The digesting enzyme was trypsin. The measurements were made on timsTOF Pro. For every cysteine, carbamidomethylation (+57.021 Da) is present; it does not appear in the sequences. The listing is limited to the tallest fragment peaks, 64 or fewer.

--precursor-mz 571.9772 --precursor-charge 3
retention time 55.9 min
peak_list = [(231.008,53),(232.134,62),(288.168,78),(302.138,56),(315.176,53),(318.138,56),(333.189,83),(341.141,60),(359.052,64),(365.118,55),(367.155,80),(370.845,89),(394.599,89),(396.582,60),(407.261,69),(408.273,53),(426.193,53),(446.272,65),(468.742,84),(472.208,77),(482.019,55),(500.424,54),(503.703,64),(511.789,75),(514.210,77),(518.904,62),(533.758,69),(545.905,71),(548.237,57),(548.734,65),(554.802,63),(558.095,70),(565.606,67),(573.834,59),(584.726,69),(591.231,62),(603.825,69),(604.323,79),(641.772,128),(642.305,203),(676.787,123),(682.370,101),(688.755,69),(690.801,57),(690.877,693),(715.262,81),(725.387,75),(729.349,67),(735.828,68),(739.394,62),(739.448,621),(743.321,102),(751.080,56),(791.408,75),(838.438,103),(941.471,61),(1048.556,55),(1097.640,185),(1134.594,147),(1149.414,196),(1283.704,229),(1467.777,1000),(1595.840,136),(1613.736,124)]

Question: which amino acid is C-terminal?
That is lysine (K).

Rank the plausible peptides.
VFSPGETEKPPVIWK
Conf.: very strong
Could also be: none in contention

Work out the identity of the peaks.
[(333.189, "y_2"), (407.261, "internal PPVI"), (446.272, "y_3"), (514.210, "internal PGETE"), (642.305, "internal PGETEK"), (682.370, "b_13-H2O²⁺"), (690.877, "y_12²⁺"), (725.387, "y_13-H2O²⁺"), (739.448, "y_6"), (1097.640, "y_9"), (1283.704, "y_11"), (1467.777, "y_13")]

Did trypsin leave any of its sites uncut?
Count: 0.

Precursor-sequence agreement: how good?
The mass error is -2.3 ppm, as the calculated m/z is 571.9785.

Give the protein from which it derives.
LOW QUALITY PROTEIN: plasma protease C1 inhibitor-like (LOC113107152, A0A6P6PUI7, Carassius auratus), residues 149 to 163 (shared; other genes: 1).